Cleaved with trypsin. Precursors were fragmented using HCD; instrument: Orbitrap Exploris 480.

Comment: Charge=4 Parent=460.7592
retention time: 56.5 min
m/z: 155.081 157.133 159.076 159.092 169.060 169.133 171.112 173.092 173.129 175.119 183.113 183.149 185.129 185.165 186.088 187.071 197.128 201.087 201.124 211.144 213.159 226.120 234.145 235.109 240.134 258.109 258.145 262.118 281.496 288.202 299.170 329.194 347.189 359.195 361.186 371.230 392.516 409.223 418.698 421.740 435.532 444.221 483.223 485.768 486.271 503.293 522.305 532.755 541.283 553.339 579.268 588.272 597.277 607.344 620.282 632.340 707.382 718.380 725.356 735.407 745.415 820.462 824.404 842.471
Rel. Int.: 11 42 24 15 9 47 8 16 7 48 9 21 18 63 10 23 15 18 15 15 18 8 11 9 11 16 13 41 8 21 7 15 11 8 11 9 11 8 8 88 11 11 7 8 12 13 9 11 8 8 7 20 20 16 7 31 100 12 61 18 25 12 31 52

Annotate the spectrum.
y1 = 175.12 | int GAP = 226.12 | b2-H2O = 240.13 | int AEG = 258.11 | b2 = 258.15 | y7+++ = 281.50 | b3 = 371.23 | y7++ = 421.74 | y9++ = 485.77 | y4-NH3 = 486.27 | y4 = 503.29 | y10-H2O++ = 541.28 | b5-H2O = 553.34 | y5 = 632.34 | y14++ = 735.41 | y6 = 745.42 | y7 = 842.47

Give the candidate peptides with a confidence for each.
EKLVTVAEGAPLEEAKR
Confidence: 0.99
Competing matches: none